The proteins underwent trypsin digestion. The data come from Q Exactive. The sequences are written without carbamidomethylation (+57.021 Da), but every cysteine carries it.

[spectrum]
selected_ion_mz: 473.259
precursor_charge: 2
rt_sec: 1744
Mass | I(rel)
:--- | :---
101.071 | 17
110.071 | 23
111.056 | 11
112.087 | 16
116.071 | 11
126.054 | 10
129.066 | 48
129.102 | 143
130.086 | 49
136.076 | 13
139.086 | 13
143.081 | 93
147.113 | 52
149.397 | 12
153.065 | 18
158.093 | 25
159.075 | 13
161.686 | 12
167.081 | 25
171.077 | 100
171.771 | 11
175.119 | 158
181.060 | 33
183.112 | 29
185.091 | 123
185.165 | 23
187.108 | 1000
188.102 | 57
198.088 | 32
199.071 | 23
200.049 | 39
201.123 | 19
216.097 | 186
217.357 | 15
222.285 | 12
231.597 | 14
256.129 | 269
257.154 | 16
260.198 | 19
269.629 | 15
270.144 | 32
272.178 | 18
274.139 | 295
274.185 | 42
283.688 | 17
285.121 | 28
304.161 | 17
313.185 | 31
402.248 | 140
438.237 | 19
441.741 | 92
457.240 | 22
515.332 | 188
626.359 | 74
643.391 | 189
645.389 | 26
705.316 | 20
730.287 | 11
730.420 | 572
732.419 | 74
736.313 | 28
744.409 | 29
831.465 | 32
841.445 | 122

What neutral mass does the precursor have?
From (m/z − 1.00728) × 2 we get 944.503 Da.

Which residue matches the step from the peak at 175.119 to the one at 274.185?
For a gap of 99.066, the match is valine (V), with residue mass 99.068.

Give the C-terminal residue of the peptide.
R, arginine.

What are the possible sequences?
NTSQIQVR
Estimated probability: 0.99

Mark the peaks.
m/z 730.420: y6
m/z 643.391: y5
m/z 515.332: y4
m/z 216.097: b2
m/z 175.119: y1
m/z 402.248: y3
m/z 626.359: y5-NH3
m/z 188.102: a2
m/z 274.185: y2
m/z 831.465: y7
m/z 198.088: b2-H2O
m/z 285.121: b3-H2O
m/z 158.093: y1-NH3
m/z 199.071: b2-NH3
m/z 457.240: SQIQ internal
m/z 101.071: imm(Q)
m/z 112.087: imm(R-NH3)

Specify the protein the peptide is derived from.
Lethal (2) 41Ab, isoform A (l(2)41Ab, A0A0B7P7M6), residues 741 to 748; the same sequence is also encoded elsewhere (other genes: 1).